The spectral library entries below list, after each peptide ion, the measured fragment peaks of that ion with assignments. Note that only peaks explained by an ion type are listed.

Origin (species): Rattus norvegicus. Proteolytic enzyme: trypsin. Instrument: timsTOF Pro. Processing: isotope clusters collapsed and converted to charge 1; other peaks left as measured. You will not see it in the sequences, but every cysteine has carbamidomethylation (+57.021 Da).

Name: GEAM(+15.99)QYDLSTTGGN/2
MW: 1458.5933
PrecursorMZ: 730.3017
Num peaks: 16
247.101 17 y3
348.151 66 y4
432.177 18 y5-NH3
449.198 67 y5
510.198 28 int. AM(+15.99)QY
533.197 37 b5
536.231 100 y6
649.315 48 y7
668.268 14 a6
696.262 55 b6
747.293 14 b7-CH4SO
764.333 16 y8
811.291 15 b7
924.374 16 b8
1055.461 16 y10
1094.443 16 b10-H2O
How sure: secure

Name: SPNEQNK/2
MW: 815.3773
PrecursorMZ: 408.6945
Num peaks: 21
261.154 6 y2
341.144 6 int. PNE
371.201 4 y3-H2O
372.150 6 int. NEQ
372.185 10 y3-NH3
389.212 9 y3
399.688 4 precursor-H2O++
428.175 6 b4
469.202 9 int. PNEQ
500.242 13 y4-H2O
518.255 22 y4
528.238 4 a5
539.208 4 b5-NH3
556.235 3 b5
583.245 2 int. PNEQN
614.287 4 y5-H2O
615.271 22 y5-NH3
632.296 100 y5
712.322 21 y6-NH3
729.350 83 y6
816.380 10 precursor
How sure: secure

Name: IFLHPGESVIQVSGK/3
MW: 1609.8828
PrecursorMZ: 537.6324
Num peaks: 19
291.166 16 y3
390.232 37 y4
398.215 31 int. FLH
501.263 34 y5-NH3
511.301 31 b4
518.290 52 y5
583.309 8 int. PGESVI
610.319 8 y12-H2O++
631.373 93 y6
863.435 15 b8-H2O
881.443 17 b8
980.517 38 b9
1003.543 10 y10
1093.598 7 b10
1100.588 21 y11
1101.594 27 y11 13C
1237.645 52 y12
1350.722 14 y13
1497.801 100 y14
How sure: secure